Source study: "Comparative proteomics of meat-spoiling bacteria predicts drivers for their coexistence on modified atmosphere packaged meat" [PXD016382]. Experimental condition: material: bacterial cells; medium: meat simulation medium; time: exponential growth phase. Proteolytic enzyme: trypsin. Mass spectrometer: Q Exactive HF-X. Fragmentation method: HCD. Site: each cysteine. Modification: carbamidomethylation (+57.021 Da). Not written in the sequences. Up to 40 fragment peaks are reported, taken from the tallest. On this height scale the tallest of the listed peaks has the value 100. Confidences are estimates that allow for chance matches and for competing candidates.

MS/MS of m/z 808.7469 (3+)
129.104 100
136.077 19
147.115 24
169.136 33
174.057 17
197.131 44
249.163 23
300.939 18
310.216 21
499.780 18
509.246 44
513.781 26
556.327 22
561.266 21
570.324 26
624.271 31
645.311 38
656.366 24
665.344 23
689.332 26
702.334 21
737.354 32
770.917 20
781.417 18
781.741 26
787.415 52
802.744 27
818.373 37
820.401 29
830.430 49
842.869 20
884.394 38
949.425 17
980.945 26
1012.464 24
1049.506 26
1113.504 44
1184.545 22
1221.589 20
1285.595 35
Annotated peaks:
129.104	y(1)-H2O
787.415	parent-CH4SO³⁺
830.430	b(7)
509.246	y(4)
1113.504	y(9)
197.131	internal-PV
645.311	b(5)
884.394	y(7)
1285.595	y(11)
169.136	internal-PV-CO
737.354	y(6)
624.271	y(5)
820.401	y(7)-CH4SO
802.744	parent-H2O³⁺
1049.506	y(9)-CH4SO
570.324	b(10)²⁺
513.781	b(9)²⁺
656.366	b(12)²⁺
1012.464	y(8)
147.115	y(1)
1184.545	y(10)
310.216	internal-PVI
702.334	b(6)
1221.589	y(11)-CH4SO
770.917	b(14)²⁺
Call: KCNELGKPVITATQM(+15.99)LDSM(+15.99)QK (0.99)
Mods: oxidation on M15 and oxidation on M19
Precursor mass error: +13.6 ppm
Explained intensity: 72%
Bond coverage: 13 of 20
Organism: Carnobacterium maltaromaticum
Measured neutral mass: 2423.219 Da
Residues the ladder does not order: K1-L5, P8-V9, S18-Q20